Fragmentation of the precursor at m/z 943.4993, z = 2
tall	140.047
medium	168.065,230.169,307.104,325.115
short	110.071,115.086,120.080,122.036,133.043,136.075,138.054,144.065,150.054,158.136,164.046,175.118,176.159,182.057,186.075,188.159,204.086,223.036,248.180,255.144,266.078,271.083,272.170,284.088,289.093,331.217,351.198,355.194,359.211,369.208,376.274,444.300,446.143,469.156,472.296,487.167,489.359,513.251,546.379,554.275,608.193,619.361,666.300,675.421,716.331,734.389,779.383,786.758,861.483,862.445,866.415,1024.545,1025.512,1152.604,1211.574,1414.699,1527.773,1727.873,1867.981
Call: [+229.1629]-EIFDQYGEEGLK[+229.1629] - confident
Modifications: a TMT 6/10/11-plex tag on the N-terminus and a TMT 6/10/11-plex tag on K12 | Formula: C80[13C]8H134N16[15N]2O27 | Calculated monoisotopic mass: 1884.9875 Da | Cleavages seen: 10 of 11 | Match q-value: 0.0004 | Source protein: J domain-containing protein (NEMVEDRAFT_v1g180478, A7RPE1) | Protein positions: 62-73 | Order taken from the database: G7-E8
Assigned peaks: [(120.08, "immonium F"), (136.08, "immonium Y"), (230.17, "whole tag"), (331.22, "a1"), (359.21, "b1"), (376.27, "y1"), (444.30, "a2"), (472.30, "b2"), (489.36, "y2"), (546.38, "y3"), (619.36, "b3"), (675.42, "y4"), (734.39, "b4"), (861.48, "y6"), (862.45, "b5"), (1024.55, "y7"), (1025.51, "b6"), (1152.60, "y8"), (1211.57, "b8"), (1414.70, "y10"), (1527.77, "y11")]

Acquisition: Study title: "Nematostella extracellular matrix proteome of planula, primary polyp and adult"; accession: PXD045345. The sample was sourced from Nematostella vectensis. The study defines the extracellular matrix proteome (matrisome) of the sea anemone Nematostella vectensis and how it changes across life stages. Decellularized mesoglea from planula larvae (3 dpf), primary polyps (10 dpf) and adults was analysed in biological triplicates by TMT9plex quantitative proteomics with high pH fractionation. The enzyme used for digestion was trypsin. The instrument used was Q Exactive.